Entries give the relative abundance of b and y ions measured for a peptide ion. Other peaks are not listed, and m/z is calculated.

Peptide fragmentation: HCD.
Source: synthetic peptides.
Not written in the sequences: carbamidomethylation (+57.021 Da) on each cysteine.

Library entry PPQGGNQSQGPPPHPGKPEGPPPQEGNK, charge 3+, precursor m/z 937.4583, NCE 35
147.113 89 y1
195.113 107 b2
261.156 197 y2
318.177 357 y3
323.171 263 b3
447.220 188 y4
551.257 87 b6
575.278 122 y5
575.280 122 y11(2+)
672.331 234 y6
679.316 295 b7
690.326 911 b14(2+)
716.365 707 y14(2+)
766.348 142 b8
769.384 435 y7
831.411 542 b17(2+)
866.437 594 y8
881.947 256 y17(2+)
894.406 180 b9
923.458 570 y9
930.474 152 y18(2+)
944.458 181 b19(2+)
951.428 655 b10
958.984 292 y19(2+)
972.969 241 b20(2+)
1048.481 212 b11
1066.530 127 y21(2+)
1070.022 121 b22(2+)
1149.553 999 y11
1244.602 273 y25(2+)
1379.645 609 b14
1431.723 921 y14

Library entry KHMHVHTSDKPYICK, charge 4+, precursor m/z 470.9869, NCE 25
147.113 33 y1
199.104 3 b3(2+)
266.161 26 b2
267.634 8 b4(2+)
307.143 63 y2
317.168 33 b5(2+)
340.675 273 y5(2+)
385.698 63 b6(2+)
397.202 9 b3
401.201 20 b10(3+)
404.723 31 y6(2+)
416.873 124 y10(3+)
420.228 56 y3
433.552 19 b11(3+)
436.221 17 b7(2+)
449.896 57 y11(3+)
462.236 153 y7(2+)
479.737 5 b8(2+)
487.907 16 b12(3+)
495.582 44 y12(3+)
505.752 34 y8(2+)
525.601 9 b13(3+)
534.261 39 b4
537.251 117 b9(2+)
539.262 202 y13(3+)
556.276 188 y9(2+)
578.945 188 b14(3+)
583.291 76 y4
584.948 999 y14(3+)
601.298 86 b10(2+)
624.806 87 y10(2+)
633.329 39 b5
674.340 28 y11(2+)
680.344 135 y5
731.356 4 b12(2+)
742.869 44 y12(2+)
770.388 6 b6
787.898 4 b13(2+)
808.390 10 y13(2+)
871.436 3 b7
923.466 6 y7
1010.498 13 y8
1073.495 9 b9
1111.545 12 y9
1248.604 3 y10

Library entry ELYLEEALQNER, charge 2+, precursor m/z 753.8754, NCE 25
175.119 86 y1
243.134 682 b2
304.162 97 y2
365.696 3 y6(2+)
406.197 712 b3
418.204 380 y3
430.217 5 y7(2+)
494.738 31 y8(2+)
519.281 154 b4
546.263 589 y4
551.280 71 y9(2+)
632.812 246 y10(2+)
648.324 127 b5
659.347 568 y5
689.354 14 y11(2+)
730.384 619 y6
777.367 75 b6
848.404 146 b7
859.427 802 y7
961.488 64 b8
988.469 999 y8
1089.546 20 b9
1101.553 515 y9
1203.589 7 b10
1264.617 251 y10
1332.632 8 b11